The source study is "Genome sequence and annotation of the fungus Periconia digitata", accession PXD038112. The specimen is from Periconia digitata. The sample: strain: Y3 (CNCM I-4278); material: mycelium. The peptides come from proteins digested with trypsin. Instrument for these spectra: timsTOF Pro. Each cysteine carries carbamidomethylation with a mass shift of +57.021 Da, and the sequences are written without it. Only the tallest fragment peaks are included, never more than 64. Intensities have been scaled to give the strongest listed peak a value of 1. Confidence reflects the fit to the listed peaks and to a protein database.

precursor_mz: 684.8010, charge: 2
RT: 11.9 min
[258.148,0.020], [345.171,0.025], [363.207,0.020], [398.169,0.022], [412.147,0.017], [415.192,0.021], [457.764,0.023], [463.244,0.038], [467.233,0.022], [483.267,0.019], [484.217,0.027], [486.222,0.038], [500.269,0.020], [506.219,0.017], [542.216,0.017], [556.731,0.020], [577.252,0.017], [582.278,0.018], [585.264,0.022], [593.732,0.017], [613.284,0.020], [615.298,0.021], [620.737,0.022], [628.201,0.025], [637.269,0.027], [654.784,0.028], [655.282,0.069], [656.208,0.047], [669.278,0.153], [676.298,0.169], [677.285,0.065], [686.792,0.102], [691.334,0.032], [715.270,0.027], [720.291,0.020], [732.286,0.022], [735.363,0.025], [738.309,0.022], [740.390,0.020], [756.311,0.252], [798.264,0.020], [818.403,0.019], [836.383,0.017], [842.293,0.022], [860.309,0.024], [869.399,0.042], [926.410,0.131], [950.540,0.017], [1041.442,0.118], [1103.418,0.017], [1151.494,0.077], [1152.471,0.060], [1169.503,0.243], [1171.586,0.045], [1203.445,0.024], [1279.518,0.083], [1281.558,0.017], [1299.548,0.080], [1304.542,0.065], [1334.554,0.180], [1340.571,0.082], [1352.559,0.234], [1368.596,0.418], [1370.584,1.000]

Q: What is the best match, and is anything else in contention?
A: AQQDGISYESDR (near certain)

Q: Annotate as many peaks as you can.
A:
- y4, 506.22
- y10++, 585.26
- b6, 613.28
- y5, 669.28
- precursor-NH3++, 676.30
- y6-H2O, 738.31
- y6, 756.31
- y7, 869.40
- y8, 926.41
- y9, 1041.44
- y10-H2O, 1151.49
- y10-NH3, 1152.47
- y10, 1169.50
- precursor, 1368.60